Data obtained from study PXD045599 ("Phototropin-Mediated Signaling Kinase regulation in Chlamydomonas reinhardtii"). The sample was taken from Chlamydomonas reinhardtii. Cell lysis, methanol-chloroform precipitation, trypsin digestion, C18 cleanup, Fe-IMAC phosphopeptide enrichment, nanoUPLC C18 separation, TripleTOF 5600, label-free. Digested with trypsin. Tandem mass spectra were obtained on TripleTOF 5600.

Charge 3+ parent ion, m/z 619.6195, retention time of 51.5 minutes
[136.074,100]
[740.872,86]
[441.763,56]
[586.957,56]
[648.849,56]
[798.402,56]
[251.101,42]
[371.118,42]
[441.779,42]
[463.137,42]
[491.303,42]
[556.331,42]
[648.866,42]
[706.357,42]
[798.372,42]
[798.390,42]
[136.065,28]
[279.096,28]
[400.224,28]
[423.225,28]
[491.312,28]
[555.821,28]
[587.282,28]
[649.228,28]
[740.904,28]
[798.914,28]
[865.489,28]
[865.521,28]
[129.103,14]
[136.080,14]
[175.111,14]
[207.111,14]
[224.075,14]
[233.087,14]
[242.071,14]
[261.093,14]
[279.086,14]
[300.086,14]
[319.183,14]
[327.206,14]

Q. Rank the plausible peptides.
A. YDS(ph)DGEEVGVAVRPGAR (confident)

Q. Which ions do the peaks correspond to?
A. 136.074 [Imm-Y] | 251.101 [a2] | 279.096 [b2] | 400.224 [y4] | 441.763 [y9^2] | 463.137 [b4-H3PO4] | 491.303 [y10^2] | 555.821 [y11^2] | 556.331 [y5] | 586.957 [prec-H3PO4^3] | 648.849 [y13^2] | 706.357 [y14^2] | 740.872 [y15-H3PO4^2] | 798.390 [y16-H3PO4^2] | 865.489 [y9-NH3]